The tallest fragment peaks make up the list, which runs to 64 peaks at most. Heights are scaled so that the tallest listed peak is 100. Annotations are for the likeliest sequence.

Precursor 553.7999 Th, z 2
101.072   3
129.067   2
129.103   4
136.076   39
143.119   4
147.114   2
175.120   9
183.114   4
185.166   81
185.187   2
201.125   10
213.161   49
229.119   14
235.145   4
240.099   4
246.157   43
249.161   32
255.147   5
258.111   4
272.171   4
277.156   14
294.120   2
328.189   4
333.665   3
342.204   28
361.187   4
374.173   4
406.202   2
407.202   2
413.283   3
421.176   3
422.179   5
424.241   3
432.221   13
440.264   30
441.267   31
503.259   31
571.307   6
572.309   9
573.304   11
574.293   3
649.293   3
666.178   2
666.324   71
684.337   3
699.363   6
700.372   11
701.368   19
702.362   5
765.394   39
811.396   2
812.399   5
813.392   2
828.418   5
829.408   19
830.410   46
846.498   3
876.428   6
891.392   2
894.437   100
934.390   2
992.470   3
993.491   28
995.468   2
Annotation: 175.120 y1 | 246.157 y2 | 361.187 y3 | 432.221 y4 | 503.259 y5 | 666.324 y6 | 333.665 y6++ | 765.394 y7 | 894.437 y8 | 213.161 b2 | 342.204 b3 | 649.293 y6-NH3 | 876.428 y8-H2O | 185.166 a2 | 201.125 VE-CO internal | 229.119 VE internal | 258.111 AAD internal | 328.189 VEV internal | 421.176 YAAD internal | 136.076 immonium Y
Putative peptide: IVEVYAADAR
Estimated probability: 99%
Alternatives: none close
Modifications: none
Monoisotopic mass: 1105.5768 Da
Mass error: +7.7 ppm
Intensity explained: 61%
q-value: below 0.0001
From protein: Dissimilatory sulfite reductase beta subunit (SAMN02745218_01407, A0A1M4YPK9)
Residues: 323-332
Measured neutral mass: 1105.585 Da
Residues whose order the peaks leave open: I1-V2
Probable second peptide in the scan: LYEQMPAPR/2 at m/z 552.78, with 272.171 y2 | 277.156 b2 | 406.202 b3 | 440.264 y4 | 571.307 y5 | 699.363 y6

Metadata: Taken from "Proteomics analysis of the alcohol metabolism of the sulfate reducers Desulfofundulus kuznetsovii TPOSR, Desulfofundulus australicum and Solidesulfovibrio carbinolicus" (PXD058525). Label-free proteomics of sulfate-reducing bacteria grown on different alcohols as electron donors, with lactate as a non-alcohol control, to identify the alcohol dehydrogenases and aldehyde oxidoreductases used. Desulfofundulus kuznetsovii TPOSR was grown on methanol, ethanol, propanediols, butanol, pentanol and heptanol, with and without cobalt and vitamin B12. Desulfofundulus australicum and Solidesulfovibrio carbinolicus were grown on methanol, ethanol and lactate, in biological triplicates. Sample conditions: material: cells; genotype: wild type; treatment: electron donor: methanol; dose: 20 mM; medium: sulfate basal medium with cobalt and vitamin B12; time: mid-exponential phase. Enzyme used for proteolysis: trypsin. Data were collected with HCD fragmentation on Orbitrap Exploris 480.